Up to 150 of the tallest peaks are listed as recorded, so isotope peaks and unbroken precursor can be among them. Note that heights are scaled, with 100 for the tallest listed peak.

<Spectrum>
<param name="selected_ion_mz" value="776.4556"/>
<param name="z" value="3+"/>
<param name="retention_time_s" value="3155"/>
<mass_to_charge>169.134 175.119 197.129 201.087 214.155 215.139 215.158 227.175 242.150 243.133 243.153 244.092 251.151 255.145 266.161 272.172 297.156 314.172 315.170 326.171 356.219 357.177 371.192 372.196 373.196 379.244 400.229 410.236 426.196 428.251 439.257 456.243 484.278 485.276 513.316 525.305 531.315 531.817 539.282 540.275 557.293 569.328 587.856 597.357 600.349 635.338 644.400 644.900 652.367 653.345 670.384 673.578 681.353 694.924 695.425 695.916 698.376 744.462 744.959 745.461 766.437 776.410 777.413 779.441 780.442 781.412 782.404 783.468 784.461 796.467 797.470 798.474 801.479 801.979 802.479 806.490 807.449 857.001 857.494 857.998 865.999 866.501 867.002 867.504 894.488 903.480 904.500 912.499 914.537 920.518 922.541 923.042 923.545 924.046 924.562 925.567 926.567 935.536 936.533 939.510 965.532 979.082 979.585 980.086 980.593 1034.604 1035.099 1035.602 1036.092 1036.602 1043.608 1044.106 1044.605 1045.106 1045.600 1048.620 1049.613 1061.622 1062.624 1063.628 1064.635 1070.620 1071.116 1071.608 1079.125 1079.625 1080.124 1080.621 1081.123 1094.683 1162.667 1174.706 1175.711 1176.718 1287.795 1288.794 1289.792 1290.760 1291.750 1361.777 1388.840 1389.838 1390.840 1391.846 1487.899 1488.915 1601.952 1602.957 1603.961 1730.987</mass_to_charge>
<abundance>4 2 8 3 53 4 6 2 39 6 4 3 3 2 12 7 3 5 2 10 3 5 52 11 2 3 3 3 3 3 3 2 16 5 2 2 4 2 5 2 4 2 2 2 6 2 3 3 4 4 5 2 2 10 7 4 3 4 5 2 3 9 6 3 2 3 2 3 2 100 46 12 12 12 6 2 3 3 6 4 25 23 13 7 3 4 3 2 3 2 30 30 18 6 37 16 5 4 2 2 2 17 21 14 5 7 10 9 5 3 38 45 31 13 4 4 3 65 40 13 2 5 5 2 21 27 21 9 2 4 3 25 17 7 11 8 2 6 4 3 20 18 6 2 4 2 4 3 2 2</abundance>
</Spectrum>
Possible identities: {"[+57.0215]-IAELLENVTLIHKPVSLQPR": "good, 85%"}
Modified residues: carbamidomethylation on the N-terminus; Calculated mass: 2326.3373 Da; Error: +3.3 ppm; Precursor neutral mass: 2326.345 Da; Residues the ladder does not order: P14-V15
Annotation: {"169.134": "internal-PV-CO", "175.119": "y1", "197.129": "internal-PV", "201.087": "internal-AE", "214.155": "a2", "215.139": "internal-TL", "215.158": "a2 isotope", "227.175": "internal-LL", "242.150": "b2", "243.133": "internal-EL", "243.153": "b2 isotope", "244.092": "internal-EN", "251.151": "internal-IH", "255.145": "y2-NH3", "266.161": "internal-HK", "272.172": "y2", "314.172": "internal-AEL", "356.219": "internal-ELL", "357.177": "internal-LEN", "371.192": "b3", "372.196": "b3 isotope", "373.196": "b3 2nd isotope", "379.244": "internal-IHK", "400.229": "y3", "428.251": "internal-NVTL", "456.243": "internal-LENV", "484.278": "b4", "485.276": "b4 isotope", "513.316": "y4", "525.305": "internal-PVSLQ", "531.315": "y9++", "531.817": "y9++ isotope", "587.856": "y10++", "597.357": "b5", "600.349": "y5", "644.400": "y11++", "644.900": "y11++ isotope", "694.924": "y12++", "695.425": "y12++ isotope", "744.462": "y13++", "744.959": "y13++ isotope", "745.461": "y13++ 2nd isotope", "766.437": "b13++", "779.441": "y7-NH3", "780.442": "y7-NH3 isotope", "796.467": "y7", "797.470": "y7 isotope", "798.474": "y7 2nd isotope", "801.479": "y14++", "801.979": "y14++ isotope", "802.479": "y14++ 2nd isotope", "857.001": "y15-H2O++", "857.494": "y15-NH3++", "857.998": "y15-NH3++ isotope", "865.999": "y15++", "866.501": "y15++ isotope", "867.002": "y15++ 2nd isotope", "867.504": "y15++ 3rd isotope", "922.541": "y16++", "923.042": "y16++ isotope", "923.545": "y16++ 2nd isotope", "924.046": "y16++ 3rd isotope", "924.562": "y8", "925.567": "y8 isotope", "926.567": "y8 2nd isotope", "939.510": "b8", "979.082": "y17++", "979.585": "y17++ isotope", "980.086": "y17++ 2nd isotope", "980.593": "y17++ 3rd isotope", "1034.604": "y18-H2O++", "1035.099": "y18-NH3++", "1035.602": "y18-NH3++ isotope", "1043.608": "y18++", "1044.106": "y18++ isotope", "1044.605": "y18++ 2nd isotope", "1045.106": "y18++ 3rd isotope", "1061.622": "y9", "1062.624": "y9 isotope", "1063.628": "y9 2nd isotope", "1064.635": "y9 3rd isotope", "1070.620": "y19-NH3++", "1071.116": "y19-NH3++ isotope", "1079.125": "y19++", "1079.625": "y19++ isotope", "1080.124": "y19++ 2nd isotope", "1080.621": "y19++ 3rd isotope", "1174.706": "y10", "1175.711": "y10 isotope", "1176.718": "y10 2nd isotope", "1287.795": "y11", "1288.794": "y11 isotope", "1289.792": "y11 2nd isotope", "1388.840": "y12", "1389.838": "y12 isotope", "1390.840": "y12 2nd isotope", "1391.846": "y12 3rd isotope", "1487.899": "y13", "1488.915": "y13 isotope", "1601.952": "y14", "1602.957": "y14 isotope", "1603.961": "y14 2nd isotope", "1730.987": "y15"}

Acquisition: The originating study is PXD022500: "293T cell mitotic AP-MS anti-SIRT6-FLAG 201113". This sample is of Homo sapiens origin. The digesting enzyme was trypsin. Spectra were acquired by HCD fragmentation; the instrument was Q Exactive HF.